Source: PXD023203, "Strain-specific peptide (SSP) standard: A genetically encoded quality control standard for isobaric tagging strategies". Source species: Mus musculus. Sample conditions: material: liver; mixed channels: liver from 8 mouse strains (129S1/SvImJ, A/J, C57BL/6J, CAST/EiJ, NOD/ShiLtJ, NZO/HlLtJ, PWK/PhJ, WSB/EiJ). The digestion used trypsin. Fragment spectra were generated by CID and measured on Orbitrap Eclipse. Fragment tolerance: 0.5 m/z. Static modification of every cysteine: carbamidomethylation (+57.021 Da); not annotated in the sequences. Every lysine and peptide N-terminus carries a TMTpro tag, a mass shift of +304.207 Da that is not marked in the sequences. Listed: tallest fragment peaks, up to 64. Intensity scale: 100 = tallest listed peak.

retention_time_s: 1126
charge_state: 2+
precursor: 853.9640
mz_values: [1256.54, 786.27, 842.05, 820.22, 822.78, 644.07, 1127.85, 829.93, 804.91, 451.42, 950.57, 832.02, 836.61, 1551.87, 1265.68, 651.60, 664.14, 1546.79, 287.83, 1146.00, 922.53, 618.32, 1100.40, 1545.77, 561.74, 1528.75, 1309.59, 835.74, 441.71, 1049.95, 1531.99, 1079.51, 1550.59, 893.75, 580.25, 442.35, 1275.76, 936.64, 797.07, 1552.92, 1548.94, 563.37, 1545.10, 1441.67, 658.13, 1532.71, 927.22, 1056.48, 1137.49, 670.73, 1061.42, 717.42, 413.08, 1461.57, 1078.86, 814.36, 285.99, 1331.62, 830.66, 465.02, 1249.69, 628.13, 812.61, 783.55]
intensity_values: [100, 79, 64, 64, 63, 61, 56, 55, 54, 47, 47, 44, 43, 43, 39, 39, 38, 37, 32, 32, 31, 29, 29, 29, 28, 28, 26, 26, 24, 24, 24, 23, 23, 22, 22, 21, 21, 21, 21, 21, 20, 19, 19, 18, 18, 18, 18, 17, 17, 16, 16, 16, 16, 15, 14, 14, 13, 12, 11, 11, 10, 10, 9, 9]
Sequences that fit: {"HGEEGIEAEK": "almost certain"}
Modified residues: only the fixed ones
Molecular formula: C61[13C]14H121N15[15N]4O25
Explained intensity: 25%
Cleavages seen: 7 of 9
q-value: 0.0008
Source protein: Damage-control phosphatase ARMT1 (Armt1, A6H630)
Position in protein: 47-56
Order not fixed by the main ion series: G2-E3, I6-E7
What each peak is: 442.35: b1, 451.42: y1, 563.37: y2-NH3, 580.25: y2, 651.60: y3, 814.36: b5, 893.75: y5, 950.57: y6, 1056.48: b7, 1079.51: y7, 1127.85: b8, 1256.54: b9, 1265.68: y9